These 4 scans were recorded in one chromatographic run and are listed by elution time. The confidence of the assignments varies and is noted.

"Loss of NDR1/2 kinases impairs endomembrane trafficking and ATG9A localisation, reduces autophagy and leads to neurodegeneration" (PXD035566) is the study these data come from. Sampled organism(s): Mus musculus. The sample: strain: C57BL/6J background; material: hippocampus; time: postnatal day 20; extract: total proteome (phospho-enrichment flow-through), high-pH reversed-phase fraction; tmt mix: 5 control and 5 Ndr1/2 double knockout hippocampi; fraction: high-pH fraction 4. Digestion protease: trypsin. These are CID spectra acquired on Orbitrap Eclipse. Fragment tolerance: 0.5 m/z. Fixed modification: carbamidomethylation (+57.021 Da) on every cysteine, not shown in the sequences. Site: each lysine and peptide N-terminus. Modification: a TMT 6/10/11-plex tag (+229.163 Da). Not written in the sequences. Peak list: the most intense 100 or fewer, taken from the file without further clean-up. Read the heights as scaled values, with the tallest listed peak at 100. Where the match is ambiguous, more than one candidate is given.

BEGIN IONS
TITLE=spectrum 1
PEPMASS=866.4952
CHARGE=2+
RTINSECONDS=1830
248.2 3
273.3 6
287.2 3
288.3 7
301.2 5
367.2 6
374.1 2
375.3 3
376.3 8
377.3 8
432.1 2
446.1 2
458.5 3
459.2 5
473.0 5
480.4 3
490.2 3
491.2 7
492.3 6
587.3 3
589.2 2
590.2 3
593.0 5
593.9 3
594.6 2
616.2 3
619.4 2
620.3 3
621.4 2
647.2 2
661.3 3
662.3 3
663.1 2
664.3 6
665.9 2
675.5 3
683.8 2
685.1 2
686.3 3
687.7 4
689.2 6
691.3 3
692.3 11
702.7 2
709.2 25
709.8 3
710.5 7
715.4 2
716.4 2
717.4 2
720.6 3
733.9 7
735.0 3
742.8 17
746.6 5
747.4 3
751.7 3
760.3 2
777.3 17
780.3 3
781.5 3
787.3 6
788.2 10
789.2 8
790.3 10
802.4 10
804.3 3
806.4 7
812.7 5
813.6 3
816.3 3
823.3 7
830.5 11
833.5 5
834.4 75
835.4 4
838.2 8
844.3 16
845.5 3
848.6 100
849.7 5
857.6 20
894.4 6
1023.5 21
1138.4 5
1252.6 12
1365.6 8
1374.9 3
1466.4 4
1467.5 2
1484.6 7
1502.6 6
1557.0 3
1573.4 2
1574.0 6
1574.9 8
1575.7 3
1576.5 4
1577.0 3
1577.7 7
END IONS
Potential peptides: unidentified

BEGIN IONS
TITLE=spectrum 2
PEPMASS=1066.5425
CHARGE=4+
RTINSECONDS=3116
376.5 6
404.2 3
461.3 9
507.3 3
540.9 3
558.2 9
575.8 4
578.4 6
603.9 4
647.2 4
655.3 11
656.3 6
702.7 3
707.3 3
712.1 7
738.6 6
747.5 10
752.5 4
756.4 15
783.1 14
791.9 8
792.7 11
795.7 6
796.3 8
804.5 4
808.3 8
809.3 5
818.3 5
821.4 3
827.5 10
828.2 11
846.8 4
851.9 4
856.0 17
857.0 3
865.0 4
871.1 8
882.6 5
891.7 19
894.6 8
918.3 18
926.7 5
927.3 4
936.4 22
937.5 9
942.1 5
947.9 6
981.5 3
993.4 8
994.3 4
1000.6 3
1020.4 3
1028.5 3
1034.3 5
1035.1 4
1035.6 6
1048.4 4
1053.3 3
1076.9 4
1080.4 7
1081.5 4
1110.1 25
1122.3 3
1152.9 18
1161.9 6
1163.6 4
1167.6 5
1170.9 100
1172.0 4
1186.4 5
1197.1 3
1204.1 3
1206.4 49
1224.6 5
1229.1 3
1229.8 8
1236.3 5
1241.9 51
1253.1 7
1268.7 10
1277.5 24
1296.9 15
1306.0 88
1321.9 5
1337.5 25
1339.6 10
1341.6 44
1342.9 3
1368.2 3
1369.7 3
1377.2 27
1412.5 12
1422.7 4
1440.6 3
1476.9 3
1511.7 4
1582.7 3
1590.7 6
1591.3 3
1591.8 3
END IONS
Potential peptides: no reliable match

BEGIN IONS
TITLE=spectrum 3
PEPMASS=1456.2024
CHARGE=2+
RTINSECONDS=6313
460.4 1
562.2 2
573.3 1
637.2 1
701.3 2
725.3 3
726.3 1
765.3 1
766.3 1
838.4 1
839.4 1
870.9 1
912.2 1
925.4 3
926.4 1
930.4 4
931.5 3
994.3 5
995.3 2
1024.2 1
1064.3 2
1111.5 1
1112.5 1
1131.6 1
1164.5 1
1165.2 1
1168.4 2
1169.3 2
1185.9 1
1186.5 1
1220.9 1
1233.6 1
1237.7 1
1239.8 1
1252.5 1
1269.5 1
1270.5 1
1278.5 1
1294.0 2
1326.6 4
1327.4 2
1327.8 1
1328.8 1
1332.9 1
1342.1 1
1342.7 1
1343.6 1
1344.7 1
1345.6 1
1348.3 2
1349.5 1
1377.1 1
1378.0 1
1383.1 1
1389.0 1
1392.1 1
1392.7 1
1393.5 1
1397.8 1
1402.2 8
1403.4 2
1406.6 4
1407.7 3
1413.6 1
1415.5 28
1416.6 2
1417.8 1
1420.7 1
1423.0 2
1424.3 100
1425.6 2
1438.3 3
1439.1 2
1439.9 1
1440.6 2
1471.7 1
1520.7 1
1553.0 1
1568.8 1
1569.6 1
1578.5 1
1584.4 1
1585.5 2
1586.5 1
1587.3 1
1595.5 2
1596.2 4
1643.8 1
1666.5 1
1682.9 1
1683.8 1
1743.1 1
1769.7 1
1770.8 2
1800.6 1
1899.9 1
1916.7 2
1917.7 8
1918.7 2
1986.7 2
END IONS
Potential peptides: unidentified

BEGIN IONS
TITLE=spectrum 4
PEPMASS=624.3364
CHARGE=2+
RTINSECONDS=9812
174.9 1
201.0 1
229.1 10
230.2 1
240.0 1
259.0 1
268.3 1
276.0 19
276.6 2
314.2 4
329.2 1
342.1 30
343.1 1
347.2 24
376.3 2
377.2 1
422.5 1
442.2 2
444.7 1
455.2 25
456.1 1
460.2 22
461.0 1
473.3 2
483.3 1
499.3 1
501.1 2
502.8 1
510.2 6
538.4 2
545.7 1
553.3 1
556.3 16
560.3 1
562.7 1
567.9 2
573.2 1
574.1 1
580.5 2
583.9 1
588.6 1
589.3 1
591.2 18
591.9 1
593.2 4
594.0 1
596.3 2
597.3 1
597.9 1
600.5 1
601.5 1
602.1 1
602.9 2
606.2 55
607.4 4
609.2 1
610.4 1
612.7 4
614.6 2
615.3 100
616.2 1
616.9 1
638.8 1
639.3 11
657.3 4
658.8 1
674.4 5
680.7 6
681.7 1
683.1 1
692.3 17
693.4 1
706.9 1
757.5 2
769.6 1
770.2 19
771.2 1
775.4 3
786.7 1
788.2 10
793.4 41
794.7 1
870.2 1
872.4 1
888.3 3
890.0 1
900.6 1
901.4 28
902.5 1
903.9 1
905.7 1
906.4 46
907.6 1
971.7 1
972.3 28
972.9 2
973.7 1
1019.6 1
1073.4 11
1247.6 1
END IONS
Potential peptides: unidentified